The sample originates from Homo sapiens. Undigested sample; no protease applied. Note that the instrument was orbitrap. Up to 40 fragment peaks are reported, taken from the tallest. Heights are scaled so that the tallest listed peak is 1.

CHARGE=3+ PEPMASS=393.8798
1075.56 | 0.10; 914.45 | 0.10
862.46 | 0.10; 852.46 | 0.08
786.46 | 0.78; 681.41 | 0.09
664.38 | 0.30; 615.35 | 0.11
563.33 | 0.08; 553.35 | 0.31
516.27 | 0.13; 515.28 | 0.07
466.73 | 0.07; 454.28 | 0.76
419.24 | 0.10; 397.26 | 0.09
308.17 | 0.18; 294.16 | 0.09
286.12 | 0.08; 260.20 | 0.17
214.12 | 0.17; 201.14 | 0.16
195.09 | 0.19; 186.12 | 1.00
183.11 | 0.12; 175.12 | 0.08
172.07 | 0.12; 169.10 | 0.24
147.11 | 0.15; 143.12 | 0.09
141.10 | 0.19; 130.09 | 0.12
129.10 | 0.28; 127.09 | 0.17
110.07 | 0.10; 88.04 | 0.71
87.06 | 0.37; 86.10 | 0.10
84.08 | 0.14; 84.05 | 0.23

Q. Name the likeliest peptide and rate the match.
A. NVNGNQVGHLK - 0.99

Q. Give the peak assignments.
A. 147.11 [y1]; 260.20 [y2]; 397.26 [y3]; 454.28 [y4]; 553.35 [y5]; 681.41 [y6]; 852.46 [y8]; 214.12 [b2]; 129.10 [y1-18]; 130.09 [y1-17]; 664.38 [y6-17]; 87.06 [a1]; 186.12 [a2]; 172.07 [NG internal]; 195.09 [GH internal]; 286.12 [NGN internal]; 294.16 [VGH internal]; 308.17 [GHL internal]; 84.05 [Q-17 immonium]; 84.08 [K-17 immonium]; 86.10 [L/I immonium]; 110.07 [H immonium]

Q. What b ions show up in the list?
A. b2.

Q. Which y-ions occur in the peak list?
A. y1, y2, y3, y4, y5, y6 and y8.

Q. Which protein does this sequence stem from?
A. Helicase-like transcription factor (HLTF, Q14527), residues 102 to 112.